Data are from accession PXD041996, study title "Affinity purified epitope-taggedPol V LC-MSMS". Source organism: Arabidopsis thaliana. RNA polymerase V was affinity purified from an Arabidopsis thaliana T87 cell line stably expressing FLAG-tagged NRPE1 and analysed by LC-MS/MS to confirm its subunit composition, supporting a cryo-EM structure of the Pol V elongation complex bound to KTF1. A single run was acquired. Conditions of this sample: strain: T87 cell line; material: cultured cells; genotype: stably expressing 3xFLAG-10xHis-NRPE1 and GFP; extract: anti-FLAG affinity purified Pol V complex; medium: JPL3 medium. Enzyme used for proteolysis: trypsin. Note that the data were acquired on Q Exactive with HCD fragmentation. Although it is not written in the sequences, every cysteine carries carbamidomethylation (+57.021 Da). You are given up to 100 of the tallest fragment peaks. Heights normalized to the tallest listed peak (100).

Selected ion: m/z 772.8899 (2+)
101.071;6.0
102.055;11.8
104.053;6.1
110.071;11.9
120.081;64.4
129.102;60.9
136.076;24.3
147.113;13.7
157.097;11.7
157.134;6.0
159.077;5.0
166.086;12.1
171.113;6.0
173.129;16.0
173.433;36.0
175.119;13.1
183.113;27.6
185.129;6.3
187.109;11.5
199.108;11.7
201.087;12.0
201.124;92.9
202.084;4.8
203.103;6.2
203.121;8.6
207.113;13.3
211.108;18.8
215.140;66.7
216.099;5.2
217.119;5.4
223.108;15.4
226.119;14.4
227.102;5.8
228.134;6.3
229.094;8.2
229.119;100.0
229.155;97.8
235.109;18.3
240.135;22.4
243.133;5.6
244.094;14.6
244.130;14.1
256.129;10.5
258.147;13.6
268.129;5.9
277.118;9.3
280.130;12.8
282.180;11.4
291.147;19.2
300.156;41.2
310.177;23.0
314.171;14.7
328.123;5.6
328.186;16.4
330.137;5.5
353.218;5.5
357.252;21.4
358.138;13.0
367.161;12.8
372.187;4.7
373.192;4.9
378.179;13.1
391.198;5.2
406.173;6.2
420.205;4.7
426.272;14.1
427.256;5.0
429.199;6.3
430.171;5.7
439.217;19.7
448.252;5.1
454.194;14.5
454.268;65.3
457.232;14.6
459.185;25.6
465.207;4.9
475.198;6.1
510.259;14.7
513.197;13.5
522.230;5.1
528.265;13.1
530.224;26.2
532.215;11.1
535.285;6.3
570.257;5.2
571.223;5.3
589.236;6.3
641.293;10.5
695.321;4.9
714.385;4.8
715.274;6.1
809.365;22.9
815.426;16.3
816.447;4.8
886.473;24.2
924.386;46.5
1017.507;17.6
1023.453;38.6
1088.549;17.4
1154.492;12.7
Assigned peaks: 229.155 -> y2 +PL | 357.252 -> y3 +K | 714.385 -> y6 +NNE | 815.426 -> y7 +T | 886.473 -> y8 +A | 1017.507 -> y9 +M | 1088.549 -> y10 +A | 229.119 -> b2 +EV | 328.186 -> b3 +V | 457.232 -> b4 +E | 528.265 -> b5 +A | 211.108 -> b2-H2O | 310.177 -> b3-H2O | 439.217 -> b4-H2O | 510.259 -> b5-H2O | 641.293 -> b6-H2O | 102.055 -> a1 | 201.124 -> a2 | 300.156 -> internal VEA | 358.138 -> internal NNE | 372.187 -> internal NEK | 459.185 -> internal TNNE | 104.053 -> imm(M)
Putative peptide: EVVEAMATNNEKPL
Estimated confidence: 99%
Mods: none; Calculated monoisotopic mass: 1543.7552 Da; Share of listed intensity explained: 36%; Bond coverage: 9 of 13; Protein match: NADP-dependent malic enzyme 2 (NADP-ME2, Q9LYG3); Taxon: Arabidopsis thaliana; Neutral mass: 1543.765 Da; Cleavage: one end was not made by the enzyme